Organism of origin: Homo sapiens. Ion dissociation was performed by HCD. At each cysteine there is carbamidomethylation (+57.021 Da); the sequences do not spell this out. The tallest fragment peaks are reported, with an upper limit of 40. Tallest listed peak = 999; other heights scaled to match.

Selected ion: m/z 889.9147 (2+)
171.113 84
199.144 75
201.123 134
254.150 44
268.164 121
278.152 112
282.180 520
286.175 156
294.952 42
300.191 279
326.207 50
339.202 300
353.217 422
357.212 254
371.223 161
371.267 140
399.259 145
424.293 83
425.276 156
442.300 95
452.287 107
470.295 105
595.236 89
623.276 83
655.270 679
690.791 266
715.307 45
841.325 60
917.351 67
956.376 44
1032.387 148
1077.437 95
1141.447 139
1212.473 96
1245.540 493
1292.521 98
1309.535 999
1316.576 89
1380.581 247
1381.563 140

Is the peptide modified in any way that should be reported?
Yes, the peptide carries oxidation on M11.

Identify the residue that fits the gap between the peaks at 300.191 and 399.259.
For a gap of 99.068, the match is valine (V), with residue mass 99.068.

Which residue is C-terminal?
Residue: lysine (K).

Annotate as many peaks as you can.
278.152 y2, 595.236 y5, 1141.447 y10, 1212.473 y11, 1309.535 y12, 655.270 y12++, 1380.581 y13, 690.791 y13++, 201.123 b2, 300.191 b3, 399.259 b4, 470.295 b5, 1245.540 y12-CH4SO, 623.276 y12-CH4SO++, 1316.576 y13-CH4SO, 282.180 b3-H2O, 452.287 b5-H2O, 442.300 a5, 171.113 int. VA, 199.144 int. VV, 268.164 int. VAP, 286.175 int. SVV, 339.202 int. VAPA, 357.212 int. SVVA

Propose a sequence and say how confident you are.
LSVVAPAGQDM(ox)VSDDMK
How sure: high, 99%
Other candidates: -

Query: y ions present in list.
y2, y5, y10, y11, y12 and y13.

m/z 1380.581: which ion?
m/z 1380.581 is assigned as y13, that is, the last 13 residues (APAGQDMVSDDMK), charge 1+.

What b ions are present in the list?
b2, b3, b4 and b5.